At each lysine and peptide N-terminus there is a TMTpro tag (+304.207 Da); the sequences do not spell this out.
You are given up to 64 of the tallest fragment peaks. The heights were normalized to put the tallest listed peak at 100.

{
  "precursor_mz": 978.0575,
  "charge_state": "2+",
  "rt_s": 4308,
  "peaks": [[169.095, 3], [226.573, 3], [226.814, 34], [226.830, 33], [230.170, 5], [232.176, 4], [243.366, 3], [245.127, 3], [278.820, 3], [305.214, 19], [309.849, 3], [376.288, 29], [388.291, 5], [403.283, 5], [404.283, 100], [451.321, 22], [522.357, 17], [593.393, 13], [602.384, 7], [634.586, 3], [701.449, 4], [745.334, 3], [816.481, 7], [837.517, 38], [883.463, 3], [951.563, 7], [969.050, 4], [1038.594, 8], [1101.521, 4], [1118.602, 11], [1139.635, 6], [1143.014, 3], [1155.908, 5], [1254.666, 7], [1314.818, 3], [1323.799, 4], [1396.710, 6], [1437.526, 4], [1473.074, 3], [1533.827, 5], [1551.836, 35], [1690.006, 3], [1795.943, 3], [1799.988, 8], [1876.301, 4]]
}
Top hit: VPTVDTSNPFAAK - 99%
Mods: only the fixed ones
Elemental formula: C76[13C]14H145N17[15N]4O26
Theoretical neutral mass: 1954.1021 Da
Matched intensity: 68%
Cleavages seen: 10 of 12
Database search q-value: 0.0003
Order not fixed by the main ion series: P2-T3, P9-F10
Peak assignments: 245.127 int(PF); 305.214 cleaved tag; 376.288 a1; 404.283 b1; 451.321 y1; 522.357 y2; 593.393 y3; 602.384 b3; 701.449 b4; 816.481 b5; 837.517 y5; 951.563 y6; 969.050 p-H2O^2; 1038.594 y7; 1118.602 b8; 1139.635 y8; 1254.666 y9; 1533.827 y12-H2O; 1551.836 y12

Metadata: The sample was digested using trypsin. Spectra were acquired on Orbitrap Fusion Lumos.